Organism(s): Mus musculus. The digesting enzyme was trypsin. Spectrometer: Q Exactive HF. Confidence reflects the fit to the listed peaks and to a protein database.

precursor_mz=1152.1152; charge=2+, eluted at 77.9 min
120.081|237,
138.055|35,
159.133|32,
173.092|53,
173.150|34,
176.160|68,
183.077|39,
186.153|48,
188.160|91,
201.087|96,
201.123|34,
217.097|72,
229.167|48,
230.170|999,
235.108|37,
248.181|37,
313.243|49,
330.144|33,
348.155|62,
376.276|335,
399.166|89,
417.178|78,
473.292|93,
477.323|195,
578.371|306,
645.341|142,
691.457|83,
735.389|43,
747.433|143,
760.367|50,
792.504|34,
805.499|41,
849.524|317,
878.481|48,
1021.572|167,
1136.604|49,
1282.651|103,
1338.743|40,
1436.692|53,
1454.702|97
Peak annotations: 120.081 [imm(F)], 173.092 [a(2)], 183.077 [b(2)-H2O], 201.087 [b(2)], 201.123 [internal-SL], 217.097 [internal-FS-H2O], 230.170 [intact tag], 235.108 [internal-FS], 330.144 [b(3)-H2O], 348.155 [b(3)], 376.276 [y(1)], 417.178 [b(4)-H2O], 473.292 [internal-DK[TMT6plex]], 477.323 [y(2)], 578.371 [y(3)], 645.341 [internal-DK[TMT6plex]DG], 691.457 [y(4)], 735.389 [internal-FDK[TMT6plex]D], 747.433 [y(10)++], 792.504 [y(5)], 849.524 [y(6)], 878.481 [y(12)++], 1021.572 [y(8)], 1136.604 [y(9)], 1282.651 [b(9)], 1436.692 [b(11)-H2O], 1454.702 [b(11)]
Top hit: EAFSLFDK[TMT6plex]DGDGTITTK[TMT6plex], confident
Modified residues: a TMT 6/10/11-plex tag on K8 and a TMT 6/10/11-plex tag on K17
Formula: C97[13C]8H165N21[15N]2O34
Calculated mass: 2302.2098 Da
Error: +2.6 ppm
Bonds covered: 12 of 16
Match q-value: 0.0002
Neutral mass: 2302.216 Da
Order taken from the database: E1-A2, S4-L5, F6-D7, G10-D11